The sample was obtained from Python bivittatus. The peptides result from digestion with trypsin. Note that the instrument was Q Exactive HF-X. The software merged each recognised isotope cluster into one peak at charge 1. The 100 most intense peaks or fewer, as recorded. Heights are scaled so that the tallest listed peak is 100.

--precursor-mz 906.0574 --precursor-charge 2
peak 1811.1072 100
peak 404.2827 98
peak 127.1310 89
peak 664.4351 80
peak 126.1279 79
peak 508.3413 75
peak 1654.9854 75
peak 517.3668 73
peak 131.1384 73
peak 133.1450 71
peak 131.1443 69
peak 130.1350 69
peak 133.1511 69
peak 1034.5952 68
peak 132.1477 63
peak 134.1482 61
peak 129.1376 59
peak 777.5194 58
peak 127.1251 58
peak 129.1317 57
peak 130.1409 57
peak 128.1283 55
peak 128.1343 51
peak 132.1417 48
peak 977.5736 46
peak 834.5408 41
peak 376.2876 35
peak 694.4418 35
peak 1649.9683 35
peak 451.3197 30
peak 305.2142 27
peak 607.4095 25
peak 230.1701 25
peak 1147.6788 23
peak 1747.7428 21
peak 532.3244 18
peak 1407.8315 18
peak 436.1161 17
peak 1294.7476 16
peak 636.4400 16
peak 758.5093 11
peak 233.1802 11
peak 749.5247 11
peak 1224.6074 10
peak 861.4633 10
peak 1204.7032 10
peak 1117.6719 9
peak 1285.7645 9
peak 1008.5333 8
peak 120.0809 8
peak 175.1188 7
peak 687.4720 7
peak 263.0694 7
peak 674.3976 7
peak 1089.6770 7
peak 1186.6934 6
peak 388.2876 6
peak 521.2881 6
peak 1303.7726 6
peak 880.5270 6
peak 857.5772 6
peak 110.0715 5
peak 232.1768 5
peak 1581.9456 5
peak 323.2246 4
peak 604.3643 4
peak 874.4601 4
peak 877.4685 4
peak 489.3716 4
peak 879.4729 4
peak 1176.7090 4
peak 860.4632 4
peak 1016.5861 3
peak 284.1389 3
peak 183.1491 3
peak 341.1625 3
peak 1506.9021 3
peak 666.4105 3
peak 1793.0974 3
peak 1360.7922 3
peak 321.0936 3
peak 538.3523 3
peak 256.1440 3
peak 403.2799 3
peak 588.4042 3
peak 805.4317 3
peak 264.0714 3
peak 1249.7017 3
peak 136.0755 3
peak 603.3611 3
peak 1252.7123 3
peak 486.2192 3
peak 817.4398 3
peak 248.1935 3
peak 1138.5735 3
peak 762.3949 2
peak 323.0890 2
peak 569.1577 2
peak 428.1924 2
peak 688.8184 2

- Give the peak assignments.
  451.3197 [y(1)]; 508.3413 [y(2)]; 607.4095 [y(3)]; 694.4418 [y(4)]; 880.5270 [y(5)]; 977.5736 [y(6)]; 1034.5952 [y(7)]; 1147.6788 [y(8)]; 1294.7476 [y(9)]; 1407.8315 [y(10)]; 404.2827 [b(1)]; 517.3668 [b(2)]; 664.4351 [b(3)]; 777.5194 [b(4)]; 834.5408 [b(5)]; 1117.6719 [b(7)]; 1204.7032 [b(8)]; 1303.7726 [b(9)]; 1360.7922 [b(10)]; 1016.5861 [y(7)-H2O]; 1186.6934 [b(8)-H2O]; 1285.7645 [b(9)-H2O]; 376.2876 [a(1)]; 489.3716 [a(2)]; 636.4400 [a(3)]; 749.5247 [a(4)]; 1089.6770 [a(7)]; 1176.7090 [a(8)]; 1811.1072 [parent]; 256.1440 [internal PW-CO]; 284.1389 [internal PW]; 341.1625 [internal GPW]; 428.1924 [internal GPWS]; 120.0809 [imm. F]; 305.2142 [whole tag]; 126.1279 [reporter ion]; 127.1251 [reporter ion]; 127.1310 [reporter ion]; 128.1283 [reporter ion]; 128.1343 [reporter ion]; 129.1317 [reporter ion]; 129.1376 [reporter ion]; 130.1350 [reporter ion]; 130.1409 [reporter ion]; 131.1384 [reporter ion]; 131.1443 [reporter ion]; 132.1417 [reporter ion]; 132.1477 [reporter ion]; 133.1450 [reporter ion]; 133.1511 [reporter ion]; 134.1482 [reporter ion]

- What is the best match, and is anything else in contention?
  (tmtpro)-VLFLGPWSVGK(tmtpro)
ID confidence: 0.99

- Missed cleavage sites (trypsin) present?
  Zero.

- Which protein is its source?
  Sarcalumenin (SRL, A0A9F2R2A7), residues 402 to 412.

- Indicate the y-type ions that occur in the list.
  y1, y2, y3, y4, y5, y6, y7, y8, y9 and y10.